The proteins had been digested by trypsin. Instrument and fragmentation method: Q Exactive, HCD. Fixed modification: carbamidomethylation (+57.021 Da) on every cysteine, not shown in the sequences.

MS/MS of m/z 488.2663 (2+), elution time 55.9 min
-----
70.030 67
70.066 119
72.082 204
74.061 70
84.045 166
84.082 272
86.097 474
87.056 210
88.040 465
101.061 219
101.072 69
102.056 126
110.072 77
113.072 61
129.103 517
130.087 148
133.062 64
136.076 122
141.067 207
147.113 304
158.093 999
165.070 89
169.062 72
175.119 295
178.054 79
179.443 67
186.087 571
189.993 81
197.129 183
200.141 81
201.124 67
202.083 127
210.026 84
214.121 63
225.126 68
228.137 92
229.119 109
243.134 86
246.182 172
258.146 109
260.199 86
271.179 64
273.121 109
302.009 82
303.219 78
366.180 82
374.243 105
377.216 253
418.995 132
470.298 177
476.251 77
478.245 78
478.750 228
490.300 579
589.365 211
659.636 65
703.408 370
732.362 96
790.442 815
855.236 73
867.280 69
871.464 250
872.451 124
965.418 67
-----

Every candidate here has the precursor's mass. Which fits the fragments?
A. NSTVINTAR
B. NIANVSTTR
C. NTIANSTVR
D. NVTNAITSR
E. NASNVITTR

It is E, NASNVITTR.

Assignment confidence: secure, 99%
Interpreted peaks: 72.082 -> immonium V, 74.061 -> immonium T, 86.097 -> immonium L/I, 87.056 -> a1, 158.093 -> a2, 169.062 -> b2-NH3, 175.119 -> y1, 186.087 -> b2, 202.083 -> internal-SN, 214.121 -> internal-NV, 273.121 -> b3, 377.216 -> y3, 490.300 -> y4, 589.365 -> y5, 703.408 -> y6, 790.442 -> y7